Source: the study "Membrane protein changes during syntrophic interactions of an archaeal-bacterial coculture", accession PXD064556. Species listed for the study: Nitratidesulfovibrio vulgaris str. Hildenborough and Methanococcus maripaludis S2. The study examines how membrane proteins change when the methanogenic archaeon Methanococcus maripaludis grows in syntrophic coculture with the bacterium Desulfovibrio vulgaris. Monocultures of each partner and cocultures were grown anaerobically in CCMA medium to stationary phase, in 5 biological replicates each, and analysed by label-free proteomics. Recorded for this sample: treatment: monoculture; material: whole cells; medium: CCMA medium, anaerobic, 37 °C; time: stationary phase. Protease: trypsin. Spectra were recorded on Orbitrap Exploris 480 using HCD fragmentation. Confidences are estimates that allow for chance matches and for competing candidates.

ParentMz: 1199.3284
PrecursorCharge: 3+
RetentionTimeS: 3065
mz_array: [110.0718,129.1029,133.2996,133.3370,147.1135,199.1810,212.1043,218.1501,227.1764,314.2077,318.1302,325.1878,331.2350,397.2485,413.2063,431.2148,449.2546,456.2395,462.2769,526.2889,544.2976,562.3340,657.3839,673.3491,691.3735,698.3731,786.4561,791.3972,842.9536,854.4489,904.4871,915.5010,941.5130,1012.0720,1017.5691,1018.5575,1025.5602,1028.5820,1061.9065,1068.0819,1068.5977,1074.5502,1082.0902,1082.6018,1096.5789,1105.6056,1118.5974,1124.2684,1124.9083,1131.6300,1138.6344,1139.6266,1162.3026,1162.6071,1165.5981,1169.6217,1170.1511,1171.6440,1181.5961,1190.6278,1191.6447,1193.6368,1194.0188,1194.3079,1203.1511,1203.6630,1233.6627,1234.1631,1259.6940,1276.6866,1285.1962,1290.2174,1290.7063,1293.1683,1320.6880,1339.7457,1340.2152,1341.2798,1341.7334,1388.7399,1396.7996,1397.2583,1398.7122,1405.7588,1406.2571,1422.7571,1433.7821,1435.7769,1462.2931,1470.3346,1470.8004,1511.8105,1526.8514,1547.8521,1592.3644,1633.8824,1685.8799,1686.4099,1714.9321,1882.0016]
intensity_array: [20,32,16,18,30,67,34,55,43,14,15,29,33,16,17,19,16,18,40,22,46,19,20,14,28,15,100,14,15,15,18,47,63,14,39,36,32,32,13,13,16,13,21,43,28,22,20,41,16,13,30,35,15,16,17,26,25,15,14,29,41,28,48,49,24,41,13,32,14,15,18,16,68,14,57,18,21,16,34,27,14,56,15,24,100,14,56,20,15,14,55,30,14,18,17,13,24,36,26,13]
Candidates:
1. LISTELFNVLEKNNVPTHLIEYIEPNIMIAK	0.99
Modifications: none
Mass error: +7.3 ppm
Intensity explained: 52%
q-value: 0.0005
From protein: Phosphoribosylaminoimidazole-succinocarboxamide synthase (purC, Q6LZT3)
Termini: one end was not made by the enzyme
Order taken from the database: T4-E5, F7-N8, K12-V15, P16-H18, P25-I27
Labelled peaks: {"147.1135": "y1", "218.1501": "y2", "331.2350": "y3", "462.2769": "y4", "786.4561": "y7", "915.5010": "y8", "1028.5820": "y9", "1191.6447": "y10", "1320.6880": "y11", "1433.7821": "y12", "1882.0016": "y16", "941.5130": "y16++", "1233.6627": "y21++", "1290.2174": "y22++", "1339.7457": "y23++", "1526.8514": "y26++", "227.1764": "b2", "314.2077": "b3", "544.2976": "b5", "657.3839": "b6", "1017.5691": "b9", "1259.6940": "b11", "1714.9321": "b15", "1025.5602": "b18++", "1082.0902": "b19++", "1138.6344": "b20++", "1203.1511": "b21++", "1405.7588": "b24++", "129.1029": "y1-H2O", "449.2546": "y8-H2O++", "1096.5789": "y19-NH3++", "397.2485": "b4-H2O", "526.2889": "b5-H2O", "1397.2583": "b24-NH3++", "199.1810": "a2", "1193.6368": "parent-NH3+++", "212.1043": "internal PN", "318.1302": "internal STE", "325.1878": "internal PNI", "431.2148": "internal ISTE", "562.3340": "internal PTHLI", "110.0718": "Imm-H", "1203.6630": "b21++ iso1", "1234.1631": "y21++ iso1"}